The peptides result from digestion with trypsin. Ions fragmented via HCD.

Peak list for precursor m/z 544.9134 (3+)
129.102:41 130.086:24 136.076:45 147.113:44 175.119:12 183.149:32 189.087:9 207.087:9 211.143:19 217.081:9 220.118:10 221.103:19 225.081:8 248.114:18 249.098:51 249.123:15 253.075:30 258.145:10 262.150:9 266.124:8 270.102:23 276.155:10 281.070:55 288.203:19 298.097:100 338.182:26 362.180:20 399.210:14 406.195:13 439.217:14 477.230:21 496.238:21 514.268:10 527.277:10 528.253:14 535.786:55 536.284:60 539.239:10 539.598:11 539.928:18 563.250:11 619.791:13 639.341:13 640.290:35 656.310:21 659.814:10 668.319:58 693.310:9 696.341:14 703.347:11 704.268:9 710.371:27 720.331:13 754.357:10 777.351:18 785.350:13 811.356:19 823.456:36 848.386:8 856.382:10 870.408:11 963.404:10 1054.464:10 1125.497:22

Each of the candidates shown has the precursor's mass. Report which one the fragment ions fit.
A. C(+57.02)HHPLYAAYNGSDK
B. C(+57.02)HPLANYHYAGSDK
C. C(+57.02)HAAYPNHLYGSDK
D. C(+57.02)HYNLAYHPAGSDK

Answer B: C(+57.02)HPLANYHYAGSDK.

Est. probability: 0.99
Marked peaks: [(147.11, "y(1)"), (406.20, "y(4)"), (477.23, "y(5)"), (640.29, "y(6)"), (777.35, "y(7)"), (1054.46, "y(9)"), (1125.50, "y(10)"), (563.25, "y(10)^2"), (619.79, "y(11)^2"), (668.32, "y(12)^2"), (298.10, "b(2)"), (693.31, "b(6)"), (856.38, "b(7)"), (129.10, "y(1)-H2O"), (130.09, "y(1)-NH3"), (659.81, "y(12)-NH3^2"), (270.10, "a(2)"), (539.24, "p-NH3^3"), (696.34, "internal PLANYH"), (136.08, "imm Y")]
Probably mixed in: QTHLEGALEQEHSR, 3+, precursor 545.60. Ions: y(1) 175.12, y(2) 262.15, y(3) 399.21, y(4) 528.25, y(5) 656.31, y(6) 785.35